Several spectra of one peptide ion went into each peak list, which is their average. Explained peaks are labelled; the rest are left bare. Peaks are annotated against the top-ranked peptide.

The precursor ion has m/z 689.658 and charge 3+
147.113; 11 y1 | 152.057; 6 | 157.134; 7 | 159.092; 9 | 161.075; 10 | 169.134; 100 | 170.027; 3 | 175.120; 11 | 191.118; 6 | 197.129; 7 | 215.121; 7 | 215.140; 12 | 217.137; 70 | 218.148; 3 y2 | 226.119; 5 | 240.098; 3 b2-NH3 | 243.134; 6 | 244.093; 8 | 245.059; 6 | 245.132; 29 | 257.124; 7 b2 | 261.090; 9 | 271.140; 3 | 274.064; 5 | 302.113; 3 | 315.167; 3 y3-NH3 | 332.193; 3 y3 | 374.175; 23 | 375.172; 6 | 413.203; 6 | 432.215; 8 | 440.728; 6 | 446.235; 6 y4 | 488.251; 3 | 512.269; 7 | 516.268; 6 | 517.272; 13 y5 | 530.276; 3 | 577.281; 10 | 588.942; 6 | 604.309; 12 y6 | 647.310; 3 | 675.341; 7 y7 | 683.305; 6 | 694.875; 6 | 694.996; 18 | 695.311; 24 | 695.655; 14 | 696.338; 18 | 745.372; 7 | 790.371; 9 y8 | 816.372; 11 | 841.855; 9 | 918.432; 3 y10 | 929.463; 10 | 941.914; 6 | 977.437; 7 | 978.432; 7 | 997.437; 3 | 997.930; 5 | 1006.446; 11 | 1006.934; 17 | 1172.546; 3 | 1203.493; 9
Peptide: QQQHAQQQTAGADASANNAK - probable, 90%
Modified residues: none; Formula: C81H131N31O33; Calculated mass: 2065.9526 Da; Explained intensity: 12%; Bond coverage: 10 of 19; From protein: Chaperone protein DnaK (dnaK, P0A6Y8); Residues the ladder does not order: Q3-A10, G11-A12

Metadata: The biological source of the sample is Escherichia coli. Fragmentation mode: HCD.